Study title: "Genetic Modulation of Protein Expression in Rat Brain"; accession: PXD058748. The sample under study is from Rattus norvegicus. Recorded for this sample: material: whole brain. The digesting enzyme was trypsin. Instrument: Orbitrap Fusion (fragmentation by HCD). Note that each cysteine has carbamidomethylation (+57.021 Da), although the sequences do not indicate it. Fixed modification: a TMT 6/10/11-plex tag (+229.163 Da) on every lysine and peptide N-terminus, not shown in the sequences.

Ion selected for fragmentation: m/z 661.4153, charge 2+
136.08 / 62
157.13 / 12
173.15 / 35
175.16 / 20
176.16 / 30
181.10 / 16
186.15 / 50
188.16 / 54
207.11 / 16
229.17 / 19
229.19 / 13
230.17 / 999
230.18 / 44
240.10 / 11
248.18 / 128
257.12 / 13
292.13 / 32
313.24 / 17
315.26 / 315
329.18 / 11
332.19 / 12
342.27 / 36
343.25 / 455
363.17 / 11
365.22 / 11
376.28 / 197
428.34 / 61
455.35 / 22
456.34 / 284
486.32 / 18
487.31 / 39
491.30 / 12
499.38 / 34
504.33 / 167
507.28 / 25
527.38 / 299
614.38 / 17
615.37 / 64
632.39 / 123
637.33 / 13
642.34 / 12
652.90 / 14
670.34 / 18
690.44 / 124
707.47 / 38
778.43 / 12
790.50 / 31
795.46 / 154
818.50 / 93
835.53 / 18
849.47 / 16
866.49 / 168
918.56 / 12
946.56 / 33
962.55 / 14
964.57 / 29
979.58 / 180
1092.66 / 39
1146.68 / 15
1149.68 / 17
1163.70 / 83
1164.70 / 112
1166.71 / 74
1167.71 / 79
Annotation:
y1 +K 376.28
y2 +Q 504.33
y3 +Q 632.39
y4 +Y 795.46
y5 +A 866.49
y6 +I 979.58
b1 +I 343.25
b2 +I 456.34
b3 +A 527.38
b4 +Y 690.44
b5 +Q 818.50
b6 +Q 946.56
y2-H2O 486.32
y2-NH3 487.31
y3-H2O 614.38
y3-NH3 615.37
y4-NH3 778.43
y5-NH3 849.47
y6-NH3 962.55
a1 315.26
a2 428.34
a3 499.38
a5 790.50
a6 918.56
precursor-NH3++ 652.90
int. QQ 257.12
int. YQ 292.13
int. AYQ 363.17
imm Y 136.08
whole tag 230.17
Call: IIAYQQK - 99%
Mods: only the fixed ones; Calculated mass: 1320.8171 Da; Backbone bonds with an ion: 6 of 6; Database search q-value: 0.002; Measured neutral mass: 1320.816 Da